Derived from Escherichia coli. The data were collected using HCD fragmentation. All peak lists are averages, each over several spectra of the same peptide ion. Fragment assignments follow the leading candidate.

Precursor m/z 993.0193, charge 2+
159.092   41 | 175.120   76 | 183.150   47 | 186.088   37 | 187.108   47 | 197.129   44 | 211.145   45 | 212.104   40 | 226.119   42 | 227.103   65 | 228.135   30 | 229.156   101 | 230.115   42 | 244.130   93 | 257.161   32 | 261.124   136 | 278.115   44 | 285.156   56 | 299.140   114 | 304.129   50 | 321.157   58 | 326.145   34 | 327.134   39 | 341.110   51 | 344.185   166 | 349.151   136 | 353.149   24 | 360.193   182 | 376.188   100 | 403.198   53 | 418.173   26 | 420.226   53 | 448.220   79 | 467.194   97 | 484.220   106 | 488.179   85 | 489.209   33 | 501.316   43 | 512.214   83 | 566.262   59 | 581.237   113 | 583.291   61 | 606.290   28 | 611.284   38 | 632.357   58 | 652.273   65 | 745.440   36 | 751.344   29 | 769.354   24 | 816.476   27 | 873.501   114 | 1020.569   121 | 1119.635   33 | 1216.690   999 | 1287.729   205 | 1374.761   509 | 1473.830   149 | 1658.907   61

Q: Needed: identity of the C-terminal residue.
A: Arginine (R).

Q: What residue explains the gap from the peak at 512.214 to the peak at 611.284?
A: Delta = 99.070; match: valine (V) (residue mass 99.068).

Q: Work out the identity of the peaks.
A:
y1 175.120
y5 501.316
y6 632.357
y7 745.440
y8 816.476
y9 873.501
y10 1020.569
y11 1119.635
y12 1216.690
y13 1287.729
y14 1374.761
y15 1473.830
y18 1658.907
b2 327.134
b5 512.214
b6 611.284
b8 769.354
b8-H2O 751.344
a2 299.140
a5 484.220
a6 583.291
int(GGA) 186.088
int(VS) 187.108
int(PV) 197.129
int(GAV) 228.135
int(YGG) 278.115
int(GGAV) 285.156
int(YGGA) 349.151

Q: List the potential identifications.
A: YYGGAVSAPVFGAIMGGVLR, 0.99

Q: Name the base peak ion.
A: m/z 1216.690 is identified as y12, representing the last 12 residues (PVFGAIMGGVLR), charge 1+.